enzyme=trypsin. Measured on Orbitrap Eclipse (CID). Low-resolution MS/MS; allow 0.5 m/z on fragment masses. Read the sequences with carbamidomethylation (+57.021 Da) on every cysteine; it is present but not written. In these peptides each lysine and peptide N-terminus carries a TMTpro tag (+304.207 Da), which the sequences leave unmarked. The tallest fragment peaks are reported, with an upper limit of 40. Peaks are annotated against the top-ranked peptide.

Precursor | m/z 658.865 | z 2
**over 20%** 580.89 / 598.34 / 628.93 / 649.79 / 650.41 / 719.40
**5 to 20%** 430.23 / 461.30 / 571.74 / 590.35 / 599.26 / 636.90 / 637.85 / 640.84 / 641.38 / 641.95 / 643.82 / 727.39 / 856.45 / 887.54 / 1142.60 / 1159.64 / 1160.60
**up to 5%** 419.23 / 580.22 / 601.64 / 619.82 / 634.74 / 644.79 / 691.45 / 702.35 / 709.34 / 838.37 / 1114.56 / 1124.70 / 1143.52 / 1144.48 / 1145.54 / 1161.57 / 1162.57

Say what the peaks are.
430.23 is y4, 598.34 is y6 +PA, 727.39 is y7 +E, 856.45 is y8 +E, 461.30 is b1 +R, 590.35 is b2 +E, 719.40 is b3 +E, 887.54 is b5 +PA, 1142.60 is b8 +PAS, 709.34 is y7-H2O, 838.37 is y8-H2O, 702.35 is b3-NH3, 1124.70 is b8-H2O, 691.45 is a3, 649.79 is prec-H2O++, 599.26 is y6 isotope, 1143.52 is b8 isotope

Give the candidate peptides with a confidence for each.
REEPAPASR, probability 99%